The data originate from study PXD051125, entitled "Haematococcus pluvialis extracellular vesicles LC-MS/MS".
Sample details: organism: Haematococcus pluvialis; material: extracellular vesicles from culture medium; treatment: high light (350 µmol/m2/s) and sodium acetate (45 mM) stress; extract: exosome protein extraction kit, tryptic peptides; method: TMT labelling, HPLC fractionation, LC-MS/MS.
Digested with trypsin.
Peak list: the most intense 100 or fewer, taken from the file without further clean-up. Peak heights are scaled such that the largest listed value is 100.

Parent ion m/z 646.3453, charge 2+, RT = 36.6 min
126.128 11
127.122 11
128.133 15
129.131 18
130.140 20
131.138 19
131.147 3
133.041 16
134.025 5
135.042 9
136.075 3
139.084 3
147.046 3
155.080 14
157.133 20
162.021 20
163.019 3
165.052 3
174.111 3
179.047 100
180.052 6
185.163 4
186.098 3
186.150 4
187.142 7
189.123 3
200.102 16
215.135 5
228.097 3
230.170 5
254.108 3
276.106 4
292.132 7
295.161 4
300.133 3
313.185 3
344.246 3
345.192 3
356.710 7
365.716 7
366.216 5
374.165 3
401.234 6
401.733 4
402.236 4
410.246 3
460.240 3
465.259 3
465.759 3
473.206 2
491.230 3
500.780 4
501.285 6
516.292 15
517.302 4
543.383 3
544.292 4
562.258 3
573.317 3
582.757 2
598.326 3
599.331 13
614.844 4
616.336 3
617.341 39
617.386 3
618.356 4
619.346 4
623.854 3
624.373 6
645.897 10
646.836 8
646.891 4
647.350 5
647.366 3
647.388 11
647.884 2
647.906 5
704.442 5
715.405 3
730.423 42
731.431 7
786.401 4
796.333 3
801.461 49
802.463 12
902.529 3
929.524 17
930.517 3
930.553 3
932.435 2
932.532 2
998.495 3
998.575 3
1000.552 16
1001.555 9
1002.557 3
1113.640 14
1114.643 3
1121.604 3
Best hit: [+229.1629]-SAQTLAQALC[+57.0215]
Match probability: 0.99
Modifications: a TMT 6/10/11-plex tag on the N-terminus and carbamidomethylation on C10
Chemical formula: C51[13C]4H95N14[15N]O18S
Monoisotopic mass: 1290.6805 Da
Matched intensity: 60%
Backbone bonds with an ion: 7 of 9
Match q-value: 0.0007
Measured neutral mass: 1290.676 Da
Residues the ladder does not order: S1-Q3
Labelled peaks: 179.05 y_1+ +C[+57.0215] | 292.13 y_2+ +L | 491.23 y_4+ +QA | 562.26 y_5+ +A | 516.29 b_3+ +[+229.1629]-SAQ | 617.34 b_4+ +T | 730.42 b_5+ +L | 801.46 b_6+ +A | 929.52 b_7+ +Q | 1000.55 b_8+ +A | 1113.64 b_9+ +L | 599.33 b_4-H2O+ | 200.10 int(AQ) | 313.19 int(LAQ) | 133.04 imm(C(cam)) | 230.17 tag ion | 126.13 reporter | 127.12 reporter | 128.13 reporter | 129.13 reporter | 130.14 reporter | 131.14 reporter | 131.15 reporter | 180.05 y_1+ M+1 | 731.43 b_5+ M+1 | 802.46 b_6+ M+1 | 1001.56 b_8+ M+1 | 1002.56 b_8+ M+2 | 1114.64 b_9+ M+1